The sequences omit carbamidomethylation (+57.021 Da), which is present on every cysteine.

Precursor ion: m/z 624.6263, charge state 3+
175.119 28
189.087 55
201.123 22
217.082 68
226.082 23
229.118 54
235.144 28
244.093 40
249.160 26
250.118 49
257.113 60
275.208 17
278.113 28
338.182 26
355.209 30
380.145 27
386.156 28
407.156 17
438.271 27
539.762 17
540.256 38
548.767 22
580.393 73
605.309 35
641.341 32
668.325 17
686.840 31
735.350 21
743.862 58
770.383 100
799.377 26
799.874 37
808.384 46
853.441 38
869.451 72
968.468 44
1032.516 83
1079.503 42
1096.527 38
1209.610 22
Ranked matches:
1) [Formyl]-DIENYIQDGKDDYKK (0.80)
2) something unlisted (0.20)
Fragment matches:
- 226.082: int(EN-18)
- 229.118: a2
- 244.093: int(EN)
- 250.118: int(NY-28)
- 257.113: b2
- 275.208: y2
- 278.113: int(NY)
- 386.156: b3
- 407.156: int(ENY)
- 438.271: y3
- 539.762: y9-18^2
- 540.256: y9-17^2
- 548.767: y9^2
- 605.309: y10^2
- 668.325: y5
- 686.840: y11^2
- 735.350: y12-17^2
- 743.862: y12^2
- 799.377: y13-18^2
- 799.874: y13-17^2
- 808.384: y13^2
- 853.441: y7
- 968.468: y8
- 1079.503: y9-17
- 1096.527: y9
- 1209.610: y10

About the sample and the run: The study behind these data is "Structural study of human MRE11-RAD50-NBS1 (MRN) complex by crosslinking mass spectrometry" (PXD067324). Sample from Homo sapiens. The sample: material: purified recombinant MRN complex with ATM and DNA; strain: Expi293F (expression host); treatment: BS3 crosslinking with 80 bp dsDNA, ATP and ATM; extract: in-gel trypsin digest. The peptides come from proteins digested with trypsin. Tandem mass spectra were obtained on Orbitrap Exploris 480. Where isotope peaks gave a fragment's charge, it was converted to its singly charged m/z.